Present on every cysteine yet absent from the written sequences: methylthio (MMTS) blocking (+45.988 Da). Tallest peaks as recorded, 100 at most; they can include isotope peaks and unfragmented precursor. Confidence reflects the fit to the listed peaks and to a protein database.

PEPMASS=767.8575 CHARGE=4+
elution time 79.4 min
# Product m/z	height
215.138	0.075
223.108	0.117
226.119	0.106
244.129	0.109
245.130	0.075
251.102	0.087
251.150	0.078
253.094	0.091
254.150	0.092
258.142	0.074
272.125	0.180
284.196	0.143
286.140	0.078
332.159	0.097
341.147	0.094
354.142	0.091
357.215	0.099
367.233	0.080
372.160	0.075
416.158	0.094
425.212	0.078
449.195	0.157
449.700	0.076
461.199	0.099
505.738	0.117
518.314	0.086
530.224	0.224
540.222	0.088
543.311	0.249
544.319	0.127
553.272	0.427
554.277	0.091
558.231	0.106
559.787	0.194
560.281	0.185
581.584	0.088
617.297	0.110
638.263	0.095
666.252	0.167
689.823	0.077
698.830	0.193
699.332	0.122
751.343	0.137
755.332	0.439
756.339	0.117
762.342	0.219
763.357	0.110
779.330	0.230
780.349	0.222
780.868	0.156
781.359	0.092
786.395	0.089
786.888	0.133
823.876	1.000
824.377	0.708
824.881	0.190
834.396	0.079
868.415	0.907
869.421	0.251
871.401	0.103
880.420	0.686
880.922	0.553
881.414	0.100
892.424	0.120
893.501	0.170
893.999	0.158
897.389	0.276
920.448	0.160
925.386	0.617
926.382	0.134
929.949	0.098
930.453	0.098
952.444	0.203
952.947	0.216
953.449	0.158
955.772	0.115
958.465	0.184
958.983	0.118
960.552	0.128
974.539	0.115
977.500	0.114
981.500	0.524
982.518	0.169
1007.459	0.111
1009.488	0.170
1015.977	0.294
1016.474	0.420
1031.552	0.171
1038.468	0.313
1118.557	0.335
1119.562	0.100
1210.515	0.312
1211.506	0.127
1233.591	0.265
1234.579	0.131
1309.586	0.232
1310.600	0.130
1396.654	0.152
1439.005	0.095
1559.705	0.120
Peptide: GFESHFGYLN[Deamidated]GVISYYDHILSDQYSR
Confidence: very high
Lower-ranked matches: nothing close
Mods: deamidation on N10
Intensity explained: 64%
Cleavages seen: 16 of 25
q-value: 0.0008
Protein: Arylsulfatase B-like (LOC103517846, A0A1S3DG86)
Protein positions: 143-168
Protein's organism: Diaphorina citri
Peaks accounted for: y13++ at 823.876 | y7 at 868.415 | y13++ isotope at 824.377 | y14++ at 880.420 | b8 at 925.386 | y14++ isotope at 880.922 | y8 at 981.500 | y6 at 755.332 | y4 at 553.272 | y17++ isotope at 1016.474 | y9 at 1118.557 | b9 at 1038.468 | b11 at 1210.515 | y17++ at 1015.977 | a8 at 897.389 | y10 at 1233.591 | y7 isotope at 869.421 | b12 at 1309.586 | y9++ at 559.787 | y11++ at 698.830 | y13++ 2nd isotope at 824.881 | y16++ at 958.465 | internal N[Deamidated]GV at 272.125 | y11 at 1396.654 | b8 isotope at 926.382 | b12 isotope at 1310.600 | y11++ isotope at 699.332 | y12 at 1559.705 | y6 isotope at 756.339 | internal SY-CO at 223.108 | y17-NH3++ at 1007.459 | p-H2O++++ at 763.357 | y10++ at 617.297 | b5 at 558.231 | y9 isotope at 1119.562 | internal GVIS at 357.215 | y15++ isotope at 930.453 | y15++ at 929.949 | internal YDH at 416.158 | internal DH at 253.094 | y4 isotope at 554.277 | internal ESH at 354.142 | b5-H2O at 540.222 | internal SY at 251.102 | internal LN[Deamidated]G at 286.140 | internal HI at 251.150 | y3 at 425.212 | y11-H2O++ at 689.823

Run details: Derived from Diaphorina citri. The study compares protein profiles of blue and non-blue (gray and yellow) color morphs of the Asian citrus psyllid, which differ in flight capacity and in how efficiently they transmit the Huanglongbing-associated bacterium. It also asks how infection with that bacterium changes the abundance of immunity-related proteins in each morph. The protease here was trypsin. The measurements were made on Q Exactive.